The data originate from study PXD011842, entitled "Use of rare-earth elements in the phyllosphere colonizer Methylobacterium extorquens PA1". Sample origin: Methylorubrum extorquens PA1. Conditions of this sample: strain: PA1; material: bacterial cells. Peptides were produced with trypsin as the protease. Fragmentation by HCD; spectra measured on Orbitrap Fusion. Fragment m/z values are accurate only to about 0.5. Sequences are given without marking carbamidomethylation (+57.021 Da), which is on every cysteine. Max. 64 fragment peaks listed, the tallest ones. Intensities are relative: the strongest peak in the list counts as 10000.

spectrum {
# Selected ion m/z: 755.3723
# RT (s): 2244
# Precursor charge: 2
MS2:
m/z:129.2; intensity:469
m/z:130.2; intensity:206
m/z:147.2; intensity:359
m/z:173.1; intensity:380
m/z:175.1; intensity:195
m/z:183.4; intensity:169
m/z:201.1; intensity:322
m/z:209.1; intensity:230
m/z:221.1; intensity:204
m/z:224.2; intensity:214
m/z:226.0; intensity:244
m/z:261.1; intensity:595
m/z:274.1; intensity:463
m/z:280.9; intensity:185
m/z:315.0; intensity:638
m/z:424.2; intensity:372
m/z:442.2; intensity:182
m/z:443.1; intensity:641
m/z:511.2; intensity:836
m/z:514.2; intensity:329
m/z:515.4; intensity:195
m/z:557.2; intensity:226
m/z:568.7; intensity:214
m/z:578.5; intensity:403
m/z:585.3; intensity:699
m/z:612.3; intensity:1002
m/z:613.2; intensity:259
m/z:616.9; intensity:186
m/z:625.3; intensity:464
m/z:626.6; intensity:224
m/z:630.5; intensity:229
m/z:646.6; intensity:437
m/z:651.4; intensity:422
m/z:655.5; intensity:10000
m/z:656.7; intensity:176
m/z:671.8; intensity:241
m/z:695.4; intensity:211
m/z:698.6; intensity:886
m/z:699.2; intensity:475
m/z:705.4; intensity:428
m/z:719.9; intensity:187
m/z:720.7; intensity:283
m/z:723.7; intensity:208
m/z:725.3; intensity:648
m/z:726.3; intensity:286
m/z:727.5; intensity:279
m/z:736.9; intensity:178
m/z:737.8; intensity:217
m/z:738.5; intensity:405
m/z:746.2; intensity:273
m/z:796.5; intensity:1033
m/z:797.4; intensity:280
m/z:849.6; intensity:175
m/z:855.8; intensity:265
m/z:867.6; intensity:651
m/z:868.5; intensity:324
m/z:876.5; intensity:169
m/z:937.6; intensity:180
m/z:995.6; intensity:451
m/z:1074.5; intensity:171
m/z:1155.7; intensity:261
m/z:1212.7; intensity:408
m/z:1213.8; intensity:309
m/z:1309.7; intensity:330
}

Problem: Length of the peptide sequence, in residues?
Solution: The peptide is 14 residues long.

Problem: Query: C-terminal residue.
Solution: Residue: lysine (K).

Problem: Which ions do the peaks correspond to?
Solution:
147.2  y1 +K
261.1  y2 +N
424.2  y3 +Y
511.2  y4 +S
612.3  y5 +T
725.3  y6 +I
796.5  y7 +A
867.6  y8 +A
995.6  y9 +Q
1155.7  y10 +C
578.5  y10^2+
1212.7  y11 +G
1309.7  y12 +P
655.5  y12^2+
698.6  y13^2+ +S
201.1  b2 +LS
129.2  y1-H2O
625.3  b6-H2O
173.1  a2
613.2  y5 13C
726.3  y6 13C
797.4  y7 13C
868.5  y8 13C
1213.8  y11 13C

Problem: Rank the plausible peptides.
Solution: LSPGCQAAITSYNK (confidence 99%)

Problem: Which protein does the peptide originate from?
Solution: 3',5'-cyclic-nucleotide phosphodiesterase (BK022_18900, A0A1S1P2Y7), residues 64 to 77 (shared; other genes: 1).

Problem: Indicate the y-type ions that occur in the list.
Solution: y1, y2, y3, y4, y5, y6, y7, y8, y9, y10, y11, y12 and y13.

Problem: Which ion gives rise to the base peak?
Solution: Ion: y12^2+. m/z: 655.5. Corresponds to the last 12 residues (PGCQAAITSYNK), charge 2+.